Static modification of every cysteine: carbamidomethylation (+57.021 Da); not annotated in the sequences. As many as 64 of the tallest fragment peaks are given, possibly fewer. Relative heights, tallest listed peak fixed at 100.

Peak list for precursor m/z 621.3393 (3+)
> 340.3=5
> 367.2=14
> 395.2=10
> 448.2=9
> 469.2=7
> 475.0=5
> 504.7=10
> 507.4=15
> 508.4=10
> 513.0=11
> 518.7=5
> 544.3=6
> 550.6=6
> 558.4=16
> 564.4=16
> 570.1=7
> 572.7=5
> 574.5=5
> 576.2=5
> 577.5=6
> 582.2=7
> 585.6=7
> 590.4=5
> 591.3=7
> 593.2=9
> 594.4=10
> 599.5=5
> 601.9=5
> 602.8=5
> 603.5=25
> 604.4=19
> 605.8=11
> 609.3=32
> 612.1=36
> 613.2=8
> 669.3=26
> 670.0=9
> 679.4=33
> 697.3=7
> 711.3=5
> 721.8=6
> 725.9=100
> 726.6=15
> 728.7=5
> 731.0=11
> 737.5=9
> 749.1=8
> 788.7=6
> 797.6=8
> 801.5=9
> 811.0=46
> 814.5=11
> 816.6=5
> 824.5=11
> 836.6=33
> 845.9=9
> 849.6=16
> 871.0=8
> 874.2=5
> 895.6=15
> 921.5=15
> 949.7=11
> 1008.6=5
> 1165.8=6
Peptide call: QLGIIDDVISEPLGGAHK - high, 99%
Calculated monoisotopic mass: 1860.9945 Da; Cleavages seen: 8 of 17; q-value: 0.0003; Order not shown by the fragments: Q1-L2, G3-I5, D7-V8, S10-E11, G14-K18
Annotated peaks:
- y5, 469.2
- y6, 582.2
- y7, 679.4
- y7 2+, 340.3
- y9, 895.6
- y9 2+, 448.2
- y10, 1008.6
- y10 2+, 504.7
- y12 2+, 612.1
- y13 2+, 669.3
- y16 2+, 811.0
- y6-H2O, 564.4
- b5-H2O, 507.4
- b7-H2O, 737.5
- b17-H2O 2+, 849.6
- b4-NH3 or y4-NH3, 395.2
- y14 2+ or b14 2+, 725.9

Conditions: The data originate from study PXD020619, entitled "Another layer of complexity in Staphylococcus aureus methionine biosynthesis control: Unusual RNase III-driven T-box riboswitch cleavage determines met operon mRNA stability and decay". Origin (species): Staphylococcus aureus subsp. aureus str. Newman. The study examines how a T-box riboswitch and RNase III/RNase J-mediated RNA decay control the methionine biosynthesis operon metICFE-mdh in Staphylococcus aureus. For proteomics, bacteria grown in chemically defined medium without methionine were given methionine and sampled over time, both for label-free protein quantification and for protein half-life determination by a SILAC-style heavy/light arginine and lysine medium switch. Recorded for this sample: strain: Newman; material: cells; medium: chemically defined medium without methionine; treatment: methionine addition after methionine deprivation; dose: 10 mM methionine; time: 60 min after methionine addition; method: Orbitrap Elite, label-free. The protease here was trypsin. Fragmentation method: CID. Expect fragment mass errors of up to 0.5 m/z.